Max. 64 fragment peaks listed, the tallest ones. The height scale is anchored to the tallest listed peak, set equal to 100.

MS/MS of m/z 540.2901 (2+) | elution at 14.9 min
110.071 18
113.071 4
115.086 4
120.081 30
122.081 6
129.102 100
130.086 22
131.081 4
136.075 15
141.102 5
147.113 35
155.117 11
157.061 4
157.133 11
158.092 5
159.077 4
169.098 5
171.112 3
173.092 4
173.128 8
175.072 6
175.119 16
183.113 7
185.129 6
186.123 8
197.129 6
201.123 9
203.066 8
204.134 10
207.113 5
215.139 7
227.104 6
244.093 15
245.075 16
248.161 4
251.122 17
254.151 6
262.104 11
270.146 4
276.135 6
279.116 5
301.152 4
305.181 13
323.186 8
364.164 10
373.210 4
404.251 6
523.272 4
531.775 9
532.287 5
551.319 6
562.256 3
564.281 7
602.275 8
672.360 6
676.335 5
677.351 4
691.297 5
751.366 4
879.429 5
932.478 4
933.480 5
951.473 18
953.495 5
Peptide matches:
1. KGDEVFVGTK (confidence 0.99)
PTMs: none; Chemical formula: C48H78N12O16; Precursor error: -0.2 ppm; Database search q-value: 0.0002; Observed mass: 1078.566 Da
Peaks accounted for: 147.113 [y1], 248.161 [y2], 305.181 [y3], 404.251 [y4], 551.319 [y5], 951.473 [y9], 186.123 [b2], 301.152 [b3], 676.335 [b6], 933.480 [b9], 129.102 [y1-H2O], 130.086 [y1-NH3], 169.098 [b2-NH3], 531.775 [precursor-NH3 2+], 120.081 [Imm-F]

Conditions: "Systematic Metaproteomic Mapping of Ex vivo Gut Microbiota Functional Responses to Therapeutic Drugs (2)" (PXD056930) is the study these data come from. Ex vivo fecal microbiota cultured with drugs; proteins trypsin-digested; label-free nanoLC-MS/MS on C18 tip column, 1 h gradient, Orbitrap Exploris 480, DDA top-15 HCD. The digest was prepared with trypsin. Acquisition details: instrument Orbitrap Exploris 480, fragmentation HCD.